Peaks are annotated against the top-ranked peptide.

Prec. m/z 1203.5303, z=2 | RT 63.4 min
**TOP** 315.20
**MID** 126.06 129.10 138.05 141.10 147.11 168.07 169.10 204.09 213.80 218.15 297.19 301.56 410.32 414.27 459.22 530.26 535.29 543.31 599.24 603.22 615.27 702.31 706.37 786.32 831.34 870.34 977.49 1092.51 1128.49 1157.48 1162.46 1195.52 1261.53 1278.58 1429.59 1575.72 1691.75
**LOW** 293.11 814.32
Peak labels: [(147.11, "y1 +K"), (218.15, "y2 +A"), (315.20, "y3 +P"), (414.27, "y4 +V"), (543.31, "y5 +E"), (706.37, "y6 +Y"), (977.49, "y9 +AAE"), (1092.51, "y10 +D"), (1278.58, "y12 +AD"), (1575.72, "y15 +PAE"), (459.22, "b4"), (530.26, "b5 +A"), (702.31, "b7 +GD"), (831.34, "b8 +E"), (1128.49, "b11 +PAE"), (786.32, "b16(2+)"), (129.10, "y1-H2O"), (297.19, "y3-H2O"), (814.32, "b8-NH3"), (141.10, "int(PA-CO)"), (169.10, "int(PA)"), (293.11, "int(EY)")]
Proposed sequence: TDKNAGDEPAEADDAAEYEVPAK 99%
Explained intensity: 65%; Bond coverage: 14 of 22; Observed mass: 2405.046 Da

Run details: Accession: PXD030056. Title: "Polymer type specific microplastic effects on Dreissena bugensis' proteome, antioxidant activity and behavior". The origin of the sample is Dreissena rostriformis bugensis. Experimental condition: material: digestive gland. Cleavage enzyme: trypsin. Note that the instrument was Q Exactive HF-X.